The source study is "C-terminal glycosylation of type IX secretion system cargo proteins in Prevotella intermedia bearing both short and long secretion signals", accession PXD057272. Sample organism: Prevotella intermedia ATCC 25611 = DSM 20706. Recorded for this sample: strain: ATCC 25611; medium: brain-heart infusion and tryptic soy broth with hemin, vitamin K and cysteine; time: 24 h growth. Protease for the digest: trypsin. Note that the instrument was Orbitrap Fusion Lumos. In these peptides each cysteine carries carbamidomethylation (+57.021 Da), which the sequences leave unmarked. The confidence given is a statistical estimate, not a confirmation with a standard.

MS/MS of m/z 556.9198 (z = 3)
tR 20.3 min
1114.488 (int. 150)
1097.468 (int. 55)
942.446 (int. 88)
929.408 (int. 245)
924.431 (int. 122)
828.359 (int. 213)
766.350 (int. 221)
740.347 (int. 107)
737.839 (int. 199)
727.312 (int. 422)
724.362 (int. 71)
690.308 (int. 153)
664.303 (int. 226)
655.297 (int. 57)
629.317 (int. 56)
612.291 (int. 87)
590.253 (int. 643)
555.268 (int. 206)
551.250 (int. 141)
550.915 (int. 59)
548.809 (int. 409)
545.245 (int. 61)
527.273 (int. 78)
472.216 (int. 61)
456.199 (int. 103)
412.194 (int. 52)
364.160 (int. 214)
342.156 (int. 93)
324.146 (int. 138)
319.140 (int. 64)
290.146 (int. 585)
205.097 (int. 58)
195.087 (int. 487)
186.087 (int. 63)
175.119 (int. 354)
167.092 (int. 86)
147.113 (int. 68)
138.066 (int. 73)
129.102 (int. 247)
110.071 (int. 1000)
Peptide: HGFGGVGQTTHGQDDR
Confidence in the match: 0.99
Formula: C68H101N25O25; Calculated mass: 1667.7400 Da; Mass error: -1.5 ppm; Bonds covered: 12 of 15; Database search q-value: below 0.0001; From protein: Large ribosomal subunit protein uL3 (rplC, A0A0S3UJT6); Protein positions: 123-138; Organism: Prevotella intermedia; Precursor neutral mass: 1667.738 Da
Peak labels:
110.071  imm. H
167.092  a2
175.119  y1
186.087  internal-GQ
195.087  b2
205.097  internal-GF
290.146  y2
319.140  internal-GFGG
324.146  b3-H2O
342.156  b3
364.160  y6++
412.194  b9-H2O++
456.199  b5
527.273  a6
550.915  precursor-H2O+++
551.250  precursor-NH3+++
555.268  b6
590.253  y5
612.291  b7
655.297  y13-H2O++
664.303  y13++
690.308  b14++
727.312  y6
737.839  y14++
740.347  b8
766.350  y15++
828.359  y7
924.431  b10-H2O
929.408  y8
942.446  b10
1097.468  y10-NH3
1114.488  y10